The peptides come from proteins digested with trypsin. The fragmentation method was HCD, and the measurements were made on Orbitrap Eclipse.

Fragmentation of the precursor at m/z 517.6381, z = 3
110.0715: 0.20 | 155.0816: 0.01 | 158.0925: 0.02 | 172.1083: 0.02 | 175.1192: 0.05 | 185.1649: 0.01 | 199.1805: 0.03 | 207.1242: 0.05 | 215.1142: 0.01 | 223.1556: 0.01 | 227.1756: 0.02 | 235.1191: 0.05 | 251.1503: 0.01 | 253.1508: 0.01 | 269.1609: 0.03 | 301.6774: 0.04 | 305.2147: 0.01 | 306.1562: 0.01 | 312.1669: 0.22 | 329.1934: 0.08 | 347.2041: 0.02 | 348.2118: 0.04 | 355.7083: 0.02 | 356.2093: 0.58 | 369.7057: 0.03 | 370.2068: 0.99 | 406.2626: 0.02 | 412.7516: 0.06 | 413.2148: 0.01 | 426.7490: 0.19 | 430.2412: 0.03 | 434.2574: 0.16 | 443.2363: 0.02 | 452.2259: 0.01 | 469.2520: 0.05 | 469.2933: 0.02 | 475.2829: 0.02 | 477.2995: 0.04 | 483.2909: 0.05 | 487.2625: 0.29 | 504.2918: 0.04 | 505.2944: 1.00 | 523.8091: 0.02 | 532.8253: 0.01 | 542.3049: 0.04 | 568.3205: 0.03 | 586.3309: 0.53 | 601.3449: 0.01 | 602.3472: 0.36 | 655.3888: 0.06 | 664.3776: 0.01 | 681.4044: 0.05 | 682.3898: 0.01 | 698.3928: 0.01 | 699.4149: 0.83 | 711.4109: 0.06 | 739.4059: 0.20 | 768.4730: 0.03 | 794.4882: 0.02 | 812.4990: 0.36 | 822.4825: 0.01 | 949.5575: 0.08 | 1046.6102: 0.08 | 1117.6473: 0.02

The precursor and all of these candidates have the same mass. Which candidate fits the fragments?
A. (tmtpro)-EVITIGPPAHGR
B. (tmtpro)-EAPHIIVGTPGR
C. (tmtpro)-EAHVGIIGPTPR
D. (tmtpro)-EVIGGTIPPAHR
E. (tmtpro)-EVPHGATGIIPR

Candidate B.

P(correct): 99%
Labelled peaks:
ion	m/z
Imm-H	110.0715
int(PG)	155.0816
y1-NH3	158.0925
y1	175.1192
int(II-CO)	199.1805
int(PH-CO)	207.1242
y2-NH3	215.1142
int(HI-CO)	223.1556
int(II)	227.1756
int(PH)	235.1191
int(HI)	251.1503
intact tag	305.2147
int(APH)	306.1562
y3-NH3	312.1669
y3	329.1934
b4++	370.2068
a1	406.2626
y4-NH3	413.2148
b5++	426.7490
y4	430.2412
b1	434.2574
y5-H2O	469.2520
y9++	475.2829
a2	477.2995
b6++	483.2909
y5	487.2625
b2	505.2944
y10++	523.8091
b7++	532.8253
y6-H2O	568.3205
y6	586.3309
b3	602.3472
y7-H2O	681.4044
y7-NH3	682.3898
y7	699.4149
a4	711.4109
b4	739.4059
y8-H2O	794.4882
y8	812.4990
y9	949.5575
y10	1046.6102
y11	1117.6473